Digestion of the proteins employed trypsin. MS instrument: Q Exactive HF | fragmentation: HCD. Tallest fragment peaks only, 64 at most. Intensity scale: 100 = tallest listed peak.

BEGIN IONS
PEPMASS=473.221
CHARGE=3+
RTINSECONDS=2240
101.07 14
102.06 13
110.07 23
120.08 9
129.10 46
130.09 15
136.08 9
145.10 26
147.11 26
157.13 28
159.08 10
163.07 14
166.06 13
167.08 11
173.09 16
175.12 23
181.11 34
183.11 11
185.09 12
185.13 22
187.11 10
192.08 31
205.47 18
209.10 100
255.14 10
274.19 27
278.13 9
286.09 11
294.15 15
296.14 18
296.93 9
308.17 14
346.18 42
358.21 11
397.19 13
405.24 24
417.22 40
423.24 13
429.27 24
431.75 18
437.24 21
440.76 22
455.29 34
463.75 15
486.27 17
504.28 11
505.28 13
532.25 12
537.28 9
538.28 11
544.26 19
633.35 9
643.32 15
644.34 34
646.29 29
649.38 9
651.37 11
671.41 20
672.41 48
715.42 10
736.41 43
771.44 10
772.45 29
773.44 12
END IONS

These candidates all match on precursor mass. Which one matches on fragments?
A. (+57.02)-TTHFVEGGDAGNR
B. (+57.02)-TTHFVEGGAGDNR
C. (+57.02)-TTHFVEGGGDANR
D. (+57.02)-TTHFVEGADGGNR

(+57.02)-TTHFVEGGDAGNR, candidate A.

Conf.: probable, 85%
Peak identities: 175.12 = y1, 346.18 = y3, 417.22 = y4, 532.25 = y5, 646.29 = y7, 159.08 = b1, 397.19 = b3, 544.26 = b4, 643.32 = b5, 102.06 = imm E, 110.07 = imm H, 120.08 = imm F